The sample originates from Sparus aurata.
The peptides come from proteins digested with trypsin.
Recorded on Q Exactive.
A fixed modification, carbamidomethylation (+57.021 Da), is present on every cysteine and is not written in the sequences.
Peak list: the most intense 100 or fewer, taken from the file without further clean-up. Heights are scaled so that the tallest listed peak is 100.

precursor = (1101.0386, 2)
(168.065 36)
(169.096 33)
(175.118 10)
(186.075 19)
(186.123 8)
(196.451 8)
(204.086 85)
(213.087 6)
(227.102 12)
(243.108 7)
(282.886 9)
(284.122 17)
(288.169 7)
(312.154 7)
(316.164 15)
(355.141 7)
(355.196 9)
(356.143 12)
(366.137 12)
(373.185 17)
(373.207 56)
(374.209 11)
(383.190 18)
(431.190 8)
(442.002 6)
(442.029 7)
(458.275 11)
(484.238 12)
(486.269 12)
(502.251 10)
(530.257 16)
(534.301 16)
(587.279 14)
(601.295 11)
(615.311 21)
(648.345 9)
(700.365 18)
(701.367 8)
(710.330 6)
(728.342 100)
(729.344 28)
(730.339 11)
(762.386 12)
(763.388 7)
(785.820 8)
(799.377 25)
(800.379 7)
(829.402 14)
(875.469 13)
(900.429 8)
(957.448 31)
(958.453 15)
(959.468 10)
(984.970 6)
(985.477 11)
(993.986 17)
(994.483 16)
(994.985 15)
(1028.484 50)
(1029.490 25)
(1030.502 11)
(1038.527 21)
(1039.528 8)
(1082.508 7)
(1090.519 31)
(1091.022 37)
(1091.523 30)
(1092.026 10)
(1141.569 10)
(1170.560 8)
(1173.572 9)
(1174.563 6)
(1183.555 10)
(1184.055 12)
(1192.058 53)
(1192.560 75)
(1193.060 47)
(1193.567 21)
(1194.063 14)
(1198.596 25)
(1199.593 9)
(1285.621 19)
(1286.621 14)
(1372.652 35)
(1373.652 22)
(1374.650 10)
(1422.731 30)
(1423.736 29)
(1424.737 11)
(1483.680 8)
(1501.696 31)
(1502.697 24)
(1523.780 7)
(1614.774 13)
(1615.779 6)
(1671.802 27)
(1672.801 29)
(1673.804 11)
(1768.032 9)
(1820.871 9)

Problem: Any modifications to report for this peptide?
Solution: No modification to report.

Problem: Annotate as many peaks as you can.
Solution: 169.10 is int PA | 213.09 is int DP | 227.10 is int PE | 284.12 is int DPA | 312.15 is b3 | 316.16 is int PAF | 355.20 is y3-H2O | 356.14 is int PEE | 373.19 is int PAFG | 373.21 is y3 | 374.21 is y3 isotope | 383.19 is b4 | 431.19 is int DPAF | 484.24 is y4-H2O | 486.27 is int PAFGL | 502.25 is y4 | 530.26 is b5 | 587.28 is b6 | 615.31 is int PAFGLE | 700.37 is b7 | 701.37 is b7 isotope | 710.33 is y6-H2O | 728.34 is y6 | 729.34 is y6 isotope | 799.38 is y7 | 800.38 is y7 isotope | 829.40 is b8 | 900.43 is y8 | 957.45 is y9 | 958.45 is y9 isotope | 984.97 is y20-H2O++ | 985.48 is y20-H2O++ isotope | 993.99 is y20++ | 994.48 is y20++ isotope | 994.99 is y20++ 2nd isotope | 1028.48 is y10 | 1029.49 is y10 isotope | 1030.50 is y10 2nd isotope | 1141.57 is y11 | 1173.57 is b12 | 1198.60 is y12 | 1199.59 is y12 isotope | 1285.62 is y13 | 1286.62 is y13 isotope | 1372.65 is y14 | 1373.65 is y14 isotope | 1374.65 is y14 2nd isotope | 1483.68 is y15-H2O | 1501.70 is y15 | 1502.70 is y15 isotope | 1614.77 is y16 | 1615.78 is y16 isotope | 1671.80 is y17 | 1672.80 is y17 isotope | 1673.80 is y17 2nd isotope

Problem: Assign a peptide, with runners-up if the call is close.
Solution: VDPAFGLESSGIAGTAPEEPEK (0.99)

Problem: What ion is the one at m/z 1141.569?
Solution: The signal at m/z 1141.569 corresponds to y11, namely the last 11 residues (IAGTAPEEPEK), charge 1+.